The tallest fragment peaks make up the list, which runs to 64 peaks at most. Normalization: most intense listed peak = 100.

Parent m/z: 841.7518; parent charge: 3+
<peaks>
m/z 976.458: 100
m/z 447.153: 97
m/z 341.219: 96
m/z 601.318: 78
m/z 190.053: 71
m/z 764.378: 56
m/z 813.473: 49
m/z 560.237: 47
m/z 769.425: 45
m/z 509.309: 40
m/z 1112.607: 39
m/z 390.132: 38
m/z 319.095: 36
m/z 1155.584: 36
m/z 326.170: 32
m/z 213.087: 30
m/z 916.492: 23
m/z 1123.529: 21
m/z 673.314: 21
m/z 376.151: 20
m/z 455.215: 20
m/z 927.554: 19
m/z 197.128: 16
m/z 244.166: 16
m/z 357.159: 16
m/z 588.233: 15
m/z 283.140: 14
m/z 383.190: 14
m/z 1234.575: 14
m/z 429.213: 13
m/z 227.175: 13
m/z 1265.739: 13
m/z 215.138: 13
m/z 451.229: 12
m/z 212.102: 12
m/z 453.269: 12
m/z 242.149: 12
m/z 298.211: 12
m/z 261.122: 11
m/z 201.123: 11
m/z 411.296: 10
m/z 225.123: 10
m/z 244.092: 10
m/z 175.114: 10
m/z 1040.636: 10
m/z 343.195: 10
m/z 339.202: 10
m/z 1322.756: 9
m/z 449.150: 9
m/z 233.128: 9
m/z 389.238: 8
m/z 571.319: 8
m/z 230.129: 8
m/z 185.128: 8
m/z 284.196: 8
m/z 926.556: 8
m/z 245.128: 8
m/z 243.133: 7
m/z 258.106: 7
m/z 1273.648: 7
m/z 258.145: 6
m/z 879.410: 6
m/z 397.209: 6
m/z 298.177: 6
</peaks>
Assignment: (ac)-M(ox)EAGLLVSAQTLQFPDYPDIEK
P(correct): 99%
Mods: acetylation on the N-terminus and oxidation on M1
Formula: C113H175N25O38S
Mass error: +3.4 ppm
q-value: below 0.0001
From protein: Putative elongation factor-1 beta,delta (A0A3Q0KBP0)
Position in protein: 1-22
Organism: Schistosoma mansoni
Observed mass: 2522.234 Da
Interpreted peaks: b1 190.053 | internal TL-H2O 197.128 | internal PD 213.087 | internal TL 215.138 | internal IE-H2O 225.123 | internal LL 227.175 | internal YP-CO 233.128 | internal LQ 242.149 | internal IE 243.133 | internal FP 245.128 | internal EAG 258.106 | y2-H2O 258.145 | internal YP 261.122 | internal GLL 284.196 | b2 319.095 | internal PDI 326.170 | internal QTL 343.195 | internal PDY 376.151 | y3 389.238 | b3 390.132 | b4 447.153 | internal PDIE 455.215 | b5 560.237 | internal PDYPD 588.233 | y5 601.318 | b6 673.314 | y6 764.378 | y7 879.410 | y8 976.458 | y9 1123.529

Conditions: The sample originates from Schistosoma mansoni. Sample conditions: material: male head; time: adult, 45 days after mouse infection; sex: male. The enzyme used for digestion was trypsin.